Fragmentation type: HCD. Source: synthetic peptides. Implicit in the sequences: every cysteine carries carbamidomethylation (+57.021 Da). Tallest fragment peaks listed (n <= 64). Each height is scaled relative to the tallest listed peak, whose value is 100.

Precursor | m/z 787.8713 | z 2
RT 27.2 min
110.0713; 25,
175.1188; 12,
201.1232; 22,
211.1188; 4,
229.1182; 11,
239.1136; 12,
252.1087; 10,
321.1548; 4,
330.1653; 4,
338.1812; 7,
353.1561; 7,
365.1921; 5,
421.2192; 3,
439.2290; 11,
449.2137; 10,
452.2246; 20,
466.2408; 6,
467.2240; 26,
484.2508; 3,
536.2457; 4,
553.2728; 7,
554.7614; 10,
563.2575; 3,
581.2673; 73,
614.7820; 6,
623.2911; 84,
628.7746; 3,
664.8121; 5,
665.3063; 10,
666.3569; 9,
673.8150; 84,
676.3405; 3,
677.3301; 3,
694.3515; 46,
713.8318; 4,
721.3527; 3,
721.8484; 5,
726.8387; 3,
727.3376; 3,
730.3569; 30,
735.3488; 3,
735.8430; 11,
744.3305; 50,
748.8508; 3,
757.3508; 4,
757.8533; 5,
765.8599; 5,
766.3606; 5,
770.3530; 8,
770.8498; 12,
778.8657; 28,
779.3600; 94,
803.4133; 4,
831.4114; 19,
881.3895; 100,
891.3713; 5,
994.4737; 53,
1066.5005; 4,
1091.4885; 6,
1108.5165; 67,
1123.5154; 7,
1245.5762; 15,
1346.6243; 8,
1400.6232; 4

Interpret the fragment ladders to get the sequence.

Precursor m/z 787.8713, charge 2+, neutral mass 1573.728 Da.

y ions in order from the C-terminus, measured from water plus a proton (19.018):
y1 175.1188: +156.1010 = R
y2 338.1812: +163.0624 = Y
y3 452.2246: +114.0434 = N
y5 744.3305: +292.1059 = a gap consistent with E + Y
y6 881.3895: +137.0590 = H
y8 1108.5165: +227.1270 = a gap consistent with A + R, or L/I + N, or Q + V
y9 1245.5762: +137.0597 = H
y10 1346.6243: +101.0481 = T
Last y ion to whole peptide (MH+): 228.11 = a gap consistent with D + L/I, or E + V, or M + P

The b series is read from the N-terminus and starts from a proton (1.007):
b2 229.1182: +228.1109 = a gap consistent with D + L/I, or E + V, or M + P
b3 330.1653: +101.0471 = T
b4 467.2240: +137.0587 = H
b5 581.2673: +114.0433 = N
b6 694.3515: +113.0842 = L/I
b7 831.4114: +137.0599 = H
b8 994.4737: +163.0623 = Y
b9 1123.5154: +129.0417 = E
b11 1400.6232: +277.1078 = a gap consistent with N + Y
Remainder from the last b ion to MH+ minus water: 156.10 = R

So far the sequence reads [228.1109]THNLHYENYR, with masses in place of the unread parts. L is written for L/I.

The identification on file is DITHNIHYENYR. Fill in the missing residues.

DI weighs 228.111, for the gap of 228.1109.
Peptide mass: 1573.727 Da (calculated).

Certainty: firm
Ion assignments:
- y6, 881.3895
- precursor-NH3^2+, 779.3600
- y9^2+, 623.2911
- y10^2+, 673.8150
- b5, 581.2673
- y8, 1108.5165
- b8, 994.4737
- y5, 744.3305
- b6, 694.3515
- y11^2+, 730.3569
- precursor-H2O^2+, 778.8657
- b4, 467.2240
- Imm-H, 110.0713
- a2, 201.1232
- y3, 452.2246
- b7, 831.4114
- y9, 1245.5762
- int(TH), 239.1136
- y1, 175.1188
- a4, 439.2290
- b2, 229.1182
- b4-H2O, 449.2137
- y8^2+, 554.7614
- y10-NH3^2+, 665.3063
- int(HN), 252.1087
- a6, 666.3569
- y10, 1346.6243
- y2, 338.1812
- b9, 1123.5154
- a5, 553.2728
- int(THN), 353.1561
- y9-NH3^2+, 614.7820
- int(ITHN), 466.2408
- y8-NH3, 1091.4885
- int(HNI), 365.1921
- y10-H2O^2+, 664.8121
- y11-NH3^2+, 721.8484
- b3, 330.1653
- a7, 803.4133
- b11, 1400.6232
- int(TH-CO), 211.1188
- y2-NH3, 321.1548
- y11-H2O^2+, 721.3527
- b6-H2O, 676.3405
- b6-NH3, 677.3301
- b5-H2O, 563.2575